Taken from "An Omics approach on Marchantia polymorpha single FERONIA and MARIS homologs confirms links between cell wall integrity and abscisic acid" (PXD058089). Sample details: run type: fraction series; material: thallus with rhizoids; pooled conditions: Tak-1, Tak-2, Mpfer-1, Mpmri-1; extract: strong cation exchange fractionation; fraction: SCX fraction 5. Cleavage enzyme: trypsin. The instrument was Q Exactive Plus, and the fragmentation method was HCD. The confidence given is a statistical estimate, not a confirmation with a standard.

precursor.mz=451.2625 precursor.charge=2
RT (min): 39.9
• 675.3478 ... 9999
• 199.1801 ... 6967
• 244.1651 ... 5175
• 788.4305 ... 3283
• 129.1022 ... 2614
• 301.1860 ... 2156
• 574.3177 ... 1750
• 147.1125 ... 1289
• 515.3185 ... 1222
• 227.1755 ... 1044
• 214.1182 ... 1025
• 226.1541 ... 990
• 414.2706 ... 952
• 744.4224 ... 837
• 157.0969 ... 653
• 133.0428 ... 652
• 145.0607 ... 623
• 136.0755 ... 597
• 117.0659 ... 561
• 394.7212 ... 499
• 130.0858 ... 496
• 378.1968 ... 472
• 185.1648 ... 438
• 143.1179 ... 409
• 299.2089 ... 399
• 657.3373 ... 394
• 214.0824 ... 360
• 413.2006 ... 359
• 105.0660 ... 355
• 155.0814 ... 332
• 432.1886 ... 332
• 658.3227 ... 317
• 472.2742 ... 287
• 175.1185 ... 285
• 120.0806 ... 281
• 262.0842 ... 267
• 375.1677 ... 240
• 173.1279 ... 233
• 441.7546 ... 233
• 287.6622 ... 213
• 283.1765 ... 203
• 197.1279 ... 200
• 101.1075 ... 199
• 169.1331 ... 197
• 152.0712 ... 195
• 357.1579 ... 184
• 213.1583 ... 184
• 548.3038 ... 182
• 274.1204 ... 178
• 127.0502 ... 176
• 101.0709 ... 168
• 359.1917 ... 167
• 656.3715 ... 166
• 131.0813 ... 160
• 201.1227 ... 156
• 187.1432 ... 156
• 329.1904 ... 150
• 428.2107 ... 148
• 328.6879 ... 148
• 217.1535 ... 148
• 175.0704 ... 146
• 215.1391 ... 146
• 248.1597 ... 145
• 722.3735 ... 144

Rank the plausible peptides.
{"IIC(cam)TLGPK": "99%"}

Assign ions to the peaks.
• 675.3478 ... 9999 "y6"
• 199.1801 ... 6967 "a2"
• 244.1651 ... 5175 "y2"
• 788.4305 ... 3283 "y7"
• 129.1022 ... 2614 "y1-18"
• 301.1860 ... 2156 "y3"
• 574.3177 ... 1750 "unassigned"
• 147.1125 ... 1289 "y1"
• 515.3185 ... 1222 "y5"
• 227.1755 ... 1044 "b2"
• 214.1182 ... 1025 "unassigned"
• 226.1541 ... 990 "y2-18"
• 414.2706 ... 952 "y4"
• 744.4224 ... 837 "unassigned"
• 157.0969 ... 653 "unassigned"
• 133.0428 ... 652 "immonium C(cam)"
• 145.0607 ... 623 "unassigned"
• 136.0755 ... 597 "unassigned"
• 117.0659 ... 561 "unassigned"
• 394.7212 ... 499 "y7^2"
• 130.0858 ... 496 "y1-17"
• 378.1968 ... 472 "unassigned"
• 185.1648 ... 438 "unassigned"
• 143.1179 ... 409 "unassigned"
• 299.2089 ... 399 "unassigned"
• 657.3373 ... 394 "y6-18"
• 214.0824 ... 360 "unassigned"
• 413.2006 ... 359 "unassigned"
• 105.0660 ... 355 "unassigned"
• 155.0814 ... 332 "int(GP)"
• 432.1886 ... 332 "int(C(cam)TLG)"
• 658.3227 ... 317 "y6-17"
• 472.2742 ... 287 "unassigned"
• 175.1185 ... 285 "unassigned"
• 120.0806 ... 281 "unassigned"
• 262.0842 ... 267 "int(C(cam)T)"
• 375.1677 ... 240 "int(IC(cam)T)"
• 173.1279 ... 233 "unassigned"
• 441.7546 ... 233 "unassigned"
• 287.6622 ... 213 "unassigned"
• 283.1765 ... 203 "y3-18"
• 197.1279 ... 200 "int(TL-18)"
• 101.1075 ... 199 "immonium K"
• 169.1331 ... 197 "unassigned"
• 152.0712 ... 195 "unassigned"
• 357.1579 ... 184 "int(IC(cam)T-18)"
• 213.1583 ... 184 "unassigned"
• 548.3038 ... 182 "unassigned"
• 274.1204 ... 178 "int(IC(cam))"
• 127.0502 ... 176 "unassigned"
• 101.0709 ... 168 "unassigned"
• 359.1917 ... 167 "unassigned"
• 656.3715 ... 166 "unassigned"
• 131.0813 ... 160 "unassigned"
• 201.1227 ... 156 "unassigned"
• 187.1432 ... 156 "int(TL-28)"
• 329.1904 ... 150 "unassigned"
• 428.2107 ... 148 "unassigned"
• 328.6879 ... 148 "unassigned"
• 217.1535 ... 148 "unassigned"
• 175.0704 ... 146 "unassigned"
• 215.1391 ... 146 "int(TL)"
• 248.1597 ... 145 "unassigned"
• 722.3735 ... 144 "unassigned"

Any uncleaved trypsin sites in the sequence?
Count: 0.

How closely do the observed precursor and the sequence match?
The m/z calculates to 451.2624, so the error is +0.2 ppm.

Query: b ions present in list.
b2.

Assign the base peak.
At m/z 675.3478: y6, corresponding to the last 6 residues (CTLGPK), charge 1+.